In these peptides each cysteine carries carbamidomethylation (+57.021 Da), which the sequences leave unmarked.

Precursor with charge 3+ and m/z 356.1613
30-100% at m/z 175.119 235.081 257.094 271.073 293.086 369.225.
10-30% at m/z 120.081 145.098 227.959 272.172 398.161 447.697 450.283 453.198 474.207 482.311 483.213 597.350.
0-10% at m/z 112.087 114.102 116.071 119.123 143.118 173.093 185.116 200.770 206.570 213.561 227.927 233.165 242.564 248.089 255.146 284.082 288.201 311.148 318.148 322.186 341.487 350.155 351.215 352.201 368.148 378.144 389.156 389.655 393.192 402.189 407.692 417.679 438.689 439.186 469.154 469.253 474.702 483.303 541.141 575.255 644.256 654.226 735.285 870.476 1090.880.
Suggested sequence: TAVCDIPPR + a calcium ion in place of two protons (+37.947 Da) (site open)
Reliability: high
What each peak is: 369.23 = y3 | 175.12 = y1 | 272.17 = y2 | 447.70 = y7 2+ | 483.21 = y8 2+ | 482.31 = y4 | 145.10 = a2 | 474.21 = y8-H2O 2+ | 398.16 = y6 2+ | 185.12 = y3 2+ | 255.15 = y2-NH3 | 351.22 = y3-H2O | 474.70 = y8-NH3 2+ | 439.19 = y7-NH3 2+ | 438.69 = y7-H2O 2+ | 352.20 = y3-NH3 | 112.09 = immonium R-NH3 | 389.16 = y6-H2O 2+ | 173.09 = b2 | 350.16 = parent-H2O 3+ | 318.15 = y5 2+

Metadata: The study covers Mus musculus and Heterocephalus glaber. Recorded for this sample: extract: in-gel tryptic digest. The digesting enzyme was trypsin. Mass spectrometer Orbitrap Exploris 480, fragmentation HCD.